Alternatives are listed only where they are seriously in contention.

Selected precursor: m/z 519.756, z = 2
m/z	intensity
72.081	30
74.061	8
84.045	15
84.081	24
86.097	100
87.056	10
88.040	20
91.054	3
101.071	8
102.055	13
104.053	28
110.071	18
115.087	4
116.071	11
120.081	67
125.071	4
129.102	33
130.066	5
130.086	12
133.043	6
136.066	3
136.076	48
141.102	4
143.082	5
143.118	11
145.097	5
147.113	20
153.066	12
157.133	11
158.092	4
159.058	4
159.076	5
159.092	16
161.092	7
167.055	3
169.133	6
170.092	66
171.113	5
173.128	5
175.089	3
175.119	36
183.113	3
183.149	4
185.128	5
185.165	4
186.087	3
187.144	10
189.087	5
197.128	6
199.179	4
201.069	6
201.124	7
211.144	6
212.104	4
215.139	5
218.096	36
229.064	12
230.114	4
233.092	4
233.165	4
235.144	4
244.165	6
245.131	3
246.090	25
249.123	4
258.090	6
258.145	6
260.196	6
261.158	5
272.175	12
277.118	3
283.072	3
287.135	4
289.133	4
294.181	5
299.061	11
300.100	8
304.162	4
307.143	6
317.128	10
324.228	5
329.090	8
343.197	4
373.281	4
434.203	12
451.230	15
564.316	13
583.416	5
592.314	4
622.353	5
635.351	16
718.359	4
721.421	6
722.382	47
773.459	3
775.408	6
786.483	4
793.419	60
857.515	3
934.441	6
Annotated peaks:
84.045	immonium E-H2O
86.097	immonium L/I
87.056	a1
102.055	immonium E
104.053	immonium M
120.081	immonium F
157.133	int. AI-CO
158.092	y1-NH3
159.076	int. AS
175.119	y1
185.128	int. AI
212.104	int. ASA-H2O
218.096	a2
229.064	b2-NH3
230.114	int. ASA
233.165	int. IF-CO
246.090	b2
249.123	int. FE-CO
261.158	int. IF
277.118	int. FE
287.135	y2-NH3
289.133	a3
300.100	b3-NH3
304.162	y2
317.128	b3
343.197	int. ASAI
434.203	y3-NH3
451.230	y3
564.316	y4
635.351	y5
722.382	y6
775.408	y7-H2O
793.419	y7
Interpretation: NMASAIFER
ID confidence: 0.99
Molecular formula: C44H71N13O14S; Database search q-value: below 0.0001; From protein: Dynein axonemal intermediate chain 2 (JEQ12_002403, A0A6P3TLF9); Location: 494-502

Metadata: Sample: Ovis aries. Conditions of this sample: strain: hair sheep. The peptides come from proteins digested with trypsin. For these measurements the instrument was Q Exactive Plus.